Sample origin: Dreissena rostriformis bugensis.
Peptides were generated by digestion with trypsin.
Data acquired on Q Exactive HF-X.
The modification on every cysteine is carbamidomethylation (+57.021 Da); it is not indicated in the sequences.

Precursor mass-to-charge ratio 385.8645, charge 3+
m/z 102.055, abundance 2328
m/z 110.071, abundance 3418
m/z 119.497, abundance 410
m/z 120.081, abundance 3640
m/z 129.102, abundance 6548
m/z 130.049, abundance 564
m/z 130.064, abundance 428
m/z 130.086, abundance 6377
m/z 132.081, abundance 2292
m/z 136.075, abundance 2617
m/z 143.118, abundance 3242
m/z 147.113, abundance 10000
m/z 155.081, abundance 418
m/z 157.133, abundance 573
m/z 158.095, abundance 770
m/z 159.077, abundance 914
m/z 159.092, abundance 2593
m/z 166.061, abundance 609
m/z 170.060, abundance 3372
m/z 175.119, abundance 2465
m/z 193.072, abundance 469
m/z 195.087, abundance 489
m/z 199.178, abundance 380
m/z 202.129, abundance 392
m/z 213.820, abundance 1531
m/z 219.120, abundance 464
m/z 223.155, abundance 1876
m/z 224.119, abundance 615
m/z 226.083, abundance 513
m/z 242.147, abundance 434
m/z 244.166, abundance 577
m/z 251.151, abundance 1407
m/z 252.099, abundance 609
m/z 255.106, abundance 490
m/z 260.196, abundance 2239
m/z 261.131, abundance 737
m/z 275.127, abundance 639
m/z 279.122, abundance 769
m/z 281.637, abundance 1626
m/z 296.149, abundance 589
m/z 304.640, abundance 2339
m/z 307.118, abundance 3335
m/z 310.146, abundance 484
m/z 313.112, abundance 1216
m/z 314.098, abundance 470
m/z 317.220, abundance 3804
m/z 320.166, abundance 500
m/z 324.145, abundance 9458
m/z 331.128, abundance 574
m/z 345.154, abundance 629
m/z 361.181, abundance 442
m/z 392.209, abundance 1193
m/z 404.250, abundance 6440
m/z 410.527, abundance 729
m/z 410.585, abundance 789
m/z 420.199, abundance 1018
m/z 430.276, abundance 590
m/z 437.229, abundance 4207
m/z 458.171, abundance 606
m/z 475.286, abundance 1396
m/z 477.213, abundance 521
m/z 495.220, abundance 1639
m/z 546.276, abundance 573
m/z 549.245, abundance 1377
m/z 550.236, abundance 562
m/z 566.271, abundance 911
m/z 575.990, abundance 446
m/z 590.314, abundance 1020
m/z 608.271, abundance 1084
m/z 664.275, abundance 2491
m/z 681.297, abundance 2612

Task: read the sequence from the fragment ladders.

The uncharged mass of the precursor at m/z 385.8645 (3+) is 1154.572 Da.

y ladder from the C-terminus, baseline water + proton = 19.018:
y1 147.113: +128.095 = K
y2 260.196: +113.083 = L/I
y3 317.220: +57.024 = G
y4 404.250: +87.030 = S
y5 475.286: +71.036 = A
y6 590.314: +115.028 = D
Whole peptide (MH+) minus the last y ion: 565.26 = unidentified residues

From a start of one proton (1.007), the b ions read from the N-terminal end:
b2 324.145: +323.138 = a gap that fits H + W (order open)
b3 437.229: +113.084 = L/I
b4 566.271: +129.042 = E
b5 681.297: +115.026 = D

From these steps alone: {323.138}LEDASGLK. I and L are not distinguished.

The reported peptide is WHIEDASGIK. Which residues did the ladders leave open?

- WH: calculated 323.138, observed 323.138
Total: 1154.572 Da calculated, 1154.572 Da from the precursor.

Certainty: 99%
Interpreted peaks: 102.055 (imm. E); 110.071 (imm. H); 129.102 (y1-H2O); 130.086 (y1-NH3); 147.113 (y1); 159.077 (internal AS); 159.092 (imm. W); 219.120 (b3²⁺); 223.155 (internal HI-CO); 251.151 (internal HI); 260.196 (y2); 296.149 (a2); 317.220 (y3); 324.145 (b2); 404.250 (y4); 437.229 (b3); 475.286 (y5); 495.220 (internal HIED); 566.271 (b4); 590.314 (y6); 681.297 (b5)